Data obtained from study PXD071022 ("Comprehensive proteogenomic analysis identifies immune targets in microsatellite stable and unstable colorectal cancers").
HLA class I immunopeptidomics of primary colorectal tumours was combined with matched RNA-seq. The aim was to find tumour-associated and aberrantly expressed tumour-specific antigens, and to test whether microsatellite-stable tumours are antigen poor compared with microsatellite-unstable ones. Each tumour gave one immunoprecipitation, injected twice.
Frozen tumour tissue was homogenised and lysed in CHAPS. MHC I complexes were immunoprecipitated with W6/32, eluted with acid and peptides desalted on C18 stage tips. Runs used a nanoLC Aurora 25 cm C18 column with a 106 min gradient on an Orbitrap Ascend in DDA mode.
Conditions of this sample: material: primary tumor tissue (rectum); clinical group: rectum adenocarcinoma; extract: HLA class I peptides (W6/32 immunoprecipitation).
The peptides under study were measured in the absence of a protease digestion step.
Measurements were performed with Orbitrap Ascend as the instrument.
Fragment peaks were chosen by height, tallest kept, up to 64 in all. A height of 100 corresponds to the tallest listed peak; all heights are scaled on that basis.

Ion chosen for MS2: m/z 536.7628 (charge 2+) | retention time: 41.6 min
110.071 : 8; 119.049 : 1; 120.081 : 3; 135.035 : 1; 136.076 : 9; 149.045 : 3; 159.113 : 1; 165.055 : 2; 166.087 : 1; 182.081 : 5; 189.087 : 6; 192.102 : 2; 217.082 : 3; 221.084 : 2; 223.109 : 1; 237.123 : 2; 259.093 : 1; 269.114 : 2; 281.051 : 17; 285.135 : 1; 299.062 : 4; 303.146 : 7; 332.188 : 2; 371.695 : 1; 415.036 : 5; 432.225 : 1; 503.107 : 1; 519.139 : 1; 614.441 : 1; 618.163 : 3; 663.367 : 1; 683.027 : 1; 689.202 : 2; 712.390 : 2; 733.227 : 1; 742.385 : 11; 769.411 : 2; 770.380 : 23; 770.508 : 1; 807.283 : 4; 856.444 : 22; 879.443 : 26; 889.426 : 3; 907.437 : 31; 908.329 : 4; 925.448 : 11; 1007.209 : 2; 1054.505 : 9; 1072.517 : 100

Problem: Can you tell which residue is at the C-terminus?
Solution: Residue: phenylalanine (F).

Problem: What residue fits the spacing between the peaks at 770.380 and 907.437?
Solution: The separation is 137.057, consistent with histidine (H) at residue mass 137.059.

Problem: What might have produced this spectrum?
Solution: SESGPRGVHF (prob. 99%)

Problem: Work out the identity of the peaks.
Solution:
* 110.071 = H immonium
* 120.081 = F immonium
* 166.087 = y1
* 189.087 = a2
* 217.082 = b2
* 285.135 = y2-H2O
* 303.146 = y2
* 712.390 = y6
* 742.385 = a8
* 769.411 = y7
* 770.380 = b8
* 856.444 = y8
* 879.443 = a9
* 889.426 = b9-H2O
* 907.437 = b9
* 1072.517 = precursor

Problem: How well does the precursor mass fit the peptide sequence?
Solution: +1.2 ppm, based on a calculated m/z of 536.7622.

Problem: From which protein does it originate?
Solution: NADPH oxidase 2 (CYBB, P04839), residues 554 to 563.

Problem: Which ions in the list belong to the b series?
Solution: b2, b8 and b9.

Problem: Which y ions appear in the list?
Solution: y1, y2, y6, y7 and y8.